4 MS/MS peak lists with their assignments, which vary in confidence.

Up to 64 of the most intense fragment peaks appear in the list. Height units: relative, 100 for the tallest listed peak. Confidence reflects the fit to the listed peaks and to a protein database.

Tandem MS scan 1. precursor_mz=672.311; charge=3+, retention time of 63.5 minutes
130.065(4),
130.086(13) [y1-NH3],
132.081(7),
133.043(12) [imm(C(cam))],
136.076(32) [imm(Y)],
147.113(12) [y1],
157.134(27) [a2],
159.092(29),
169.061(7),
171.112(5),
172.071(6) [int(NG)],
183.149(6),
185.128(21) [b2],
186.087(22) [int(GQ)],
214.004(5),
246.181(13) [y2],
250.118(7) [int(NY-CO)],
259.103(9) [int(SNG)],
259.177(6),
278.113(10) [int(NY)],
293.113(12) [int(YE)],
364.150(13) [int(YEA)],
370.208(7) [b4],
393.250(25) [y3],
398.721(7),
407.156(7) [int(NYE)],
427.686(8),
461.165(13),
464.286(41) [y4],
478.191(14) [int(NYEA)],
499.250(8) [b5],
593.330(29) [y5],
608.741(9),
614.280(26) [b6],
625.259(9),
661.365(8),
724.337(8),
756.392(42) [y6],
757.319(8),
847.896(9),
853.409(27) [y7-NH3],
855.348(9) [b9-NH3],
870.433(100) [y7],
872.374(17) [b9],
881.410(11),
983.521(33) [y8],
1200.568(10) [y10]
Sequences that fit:
#1 LAGQEDSNGC[Carbamidomethyl]INYEAFVK (confidence 99%)
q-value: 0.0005 | Cleavage: one end was not made by the enzyme | Order taken from the database: L1-A2, G3-Q4, S7-N8

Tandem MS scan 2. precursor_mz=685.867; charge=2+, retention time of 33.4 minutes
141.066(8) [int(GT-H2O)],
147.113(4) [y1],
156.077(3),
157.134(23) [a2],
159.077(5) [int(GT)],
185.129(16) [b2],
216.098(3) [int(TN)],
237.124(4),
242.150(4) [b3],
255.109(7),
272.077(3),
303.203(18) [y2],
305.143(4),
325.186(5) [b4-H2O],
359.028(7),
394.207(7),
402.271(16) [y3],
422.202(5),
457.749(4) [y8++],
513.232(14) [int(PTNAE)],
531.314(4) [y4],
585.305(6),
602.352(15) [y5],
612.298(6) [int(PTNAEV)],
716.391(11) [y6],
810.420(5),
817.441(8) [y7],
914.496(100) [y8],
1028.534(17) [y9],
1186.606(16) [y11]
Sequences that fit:
#1 ALGTNPTNAEVK[Formyl]K (confidence 90%)
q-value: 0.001 | Order taken from the database: A1-L2

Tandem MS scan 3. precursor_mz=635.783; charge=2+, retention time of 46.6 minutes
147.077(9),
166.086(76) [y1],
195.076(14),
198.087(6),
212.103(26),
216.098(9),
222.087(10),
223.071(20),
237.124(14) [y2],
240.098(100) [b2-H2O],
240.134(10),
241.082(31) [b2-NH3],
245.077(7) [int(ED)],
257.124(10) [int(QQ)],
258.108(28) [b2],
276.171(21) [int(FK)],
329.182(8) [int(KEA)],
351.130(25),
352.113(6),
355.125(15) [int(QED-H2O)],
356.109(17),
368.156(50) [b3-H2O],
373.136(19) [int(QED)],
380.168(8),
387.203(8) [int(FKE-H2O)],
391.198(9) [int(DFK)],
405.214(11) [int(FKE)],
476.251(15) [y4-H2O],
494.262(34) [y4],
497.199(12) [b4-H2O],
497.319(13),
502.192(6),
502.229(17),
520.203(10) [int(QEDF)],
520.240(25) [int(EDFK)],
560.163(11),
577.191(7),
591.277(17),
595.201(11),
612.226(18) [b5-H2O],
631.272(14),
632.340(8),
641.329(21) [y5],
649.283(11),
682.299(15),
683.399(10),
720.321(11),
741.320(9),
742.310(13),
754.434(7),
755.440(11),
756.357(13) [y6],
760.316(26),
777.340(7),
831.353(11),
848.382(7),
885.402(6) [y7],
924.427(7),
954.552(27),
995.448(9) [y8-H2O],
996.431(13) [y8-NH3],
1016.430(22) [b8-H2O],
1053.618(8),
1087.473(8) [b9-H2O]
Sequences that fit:
#1 EQQEDFKEAF (confidence 99%)
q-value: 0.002 | Cleavage: one end was not made by the enzyme | Order taken from the database: E1-Q2, K7-E8

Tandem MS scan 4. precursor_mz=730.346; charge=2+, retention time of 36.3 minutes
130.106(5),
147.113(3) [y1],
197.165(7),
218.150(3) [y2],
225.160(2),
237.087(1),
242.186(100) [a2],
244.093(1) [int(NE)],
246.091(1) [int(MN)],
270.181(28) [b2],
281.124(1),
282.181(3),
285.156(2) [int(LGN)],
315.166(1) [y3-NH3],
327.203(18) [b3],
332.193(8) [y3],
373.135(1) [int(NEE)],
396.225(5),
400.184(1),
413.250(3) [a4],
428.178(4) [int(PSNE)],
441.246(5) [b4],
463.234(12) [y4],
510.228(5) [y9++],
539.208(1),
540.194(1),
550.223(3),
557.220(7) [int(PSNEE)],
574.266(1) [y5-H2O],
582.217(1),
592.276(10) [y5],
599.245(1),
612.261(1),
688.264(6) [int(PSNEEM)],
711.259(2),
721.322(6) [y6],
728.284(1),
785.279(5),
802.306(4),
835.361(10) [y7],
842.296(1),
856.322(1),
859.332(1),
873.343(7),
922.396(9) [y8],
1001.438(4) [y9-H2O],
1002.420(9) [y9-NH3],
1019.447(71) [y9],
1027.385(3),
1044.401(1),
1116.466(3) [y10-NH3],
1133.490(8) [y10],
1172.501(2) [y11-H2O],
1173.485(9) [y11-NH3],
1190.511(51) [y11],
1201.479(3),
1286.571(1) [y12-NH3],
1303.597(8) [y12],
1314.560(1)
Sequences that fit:
#1 [Carbamidomethyl]-VLGNPSNEEMNAK (confidence 80%)

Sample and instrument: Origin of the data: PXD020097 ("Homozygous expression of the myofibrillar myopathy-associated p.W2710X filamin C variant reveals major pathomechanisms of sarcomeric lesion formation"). Species of origin: Mus musculus. Laser microdissection of type I and II soleus fiber sarcoplasm; formic acid lysis, reduction/alkylation, tryptic digestion; ~200 ng peptides on UltiMate 3000 nano LC coupled to Q Exactive, label-free DDA; Mascot search, spectral counting. Proteins were subjected to digestion with trypsin. MS instrument: Q Exactive.